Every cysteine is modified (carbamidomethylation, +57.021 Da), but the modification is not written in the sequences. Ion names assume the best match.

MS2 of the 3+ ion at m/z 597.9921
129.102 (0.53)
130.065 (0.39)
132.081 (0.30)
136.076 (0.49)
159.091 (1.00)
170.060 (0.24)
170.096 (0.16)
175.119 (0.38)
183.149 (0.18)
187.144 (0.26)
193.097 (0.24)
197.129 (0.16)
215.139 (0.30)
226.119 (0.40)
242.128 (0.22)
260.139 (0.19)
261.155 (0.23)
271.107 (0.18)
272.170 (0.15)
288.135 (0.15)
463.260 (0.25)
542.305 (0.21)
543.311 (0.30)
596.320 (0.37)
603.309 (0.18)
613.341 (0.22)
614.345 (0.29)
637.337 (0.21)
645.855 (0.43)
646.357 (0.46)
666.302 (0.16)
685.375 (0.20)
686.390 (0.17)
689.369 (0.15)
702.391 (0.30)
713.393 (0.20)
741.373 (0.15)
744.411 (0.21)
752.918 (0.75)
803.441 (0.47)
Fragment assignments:
mz,ion
261.155,y2
713.393,y6
596.320,y10^2
702.391,y12^2
752.918,y13^2
803.441,y14^2
288.135,b2
129.102,y1-H2O
744.411,y13-NH3^2
260.139,a2
159.091,immonium W
First choice: WTTIVANHRPNQLNK
Estimated confidence: 0.99
Lower-ranked matches: none in contention
PTMs: none; Molecular formula: C79H126N26O22; Theoretical neutral mass: 1790.9540 Da; Precursor mass error: +0.3 ppm; Explained intensity: 37%; Cleavages seen: 6 of 14; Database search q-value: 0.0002; Protein's organism: Mycobacterium tuberculosis; Observed mass: 1790.954 Da; Order not fixed by the main ion series: I4-V5, A6-R9, P10-L13, N14-K15

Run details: The origin of the sample is Mycobacterium tuberculosis TBR27. Membrane domains of Mycobacterium tuberculosis were separated by sucrose density gradient into the inner membrane domain (IMD) and the conventional plasma membrane-cell wall fraction (PM-CW). Proteomes were compared in biological triplicates. A separate IP experiment used PyrD-HA to purify IMD vesicles, with wild-type as negative control. Sample conditions: material: inner membrane domain fraction; medium: Middlebrook 7H9 with OADC. For digestion, trypsin was used. MS instrument: Q Exactive.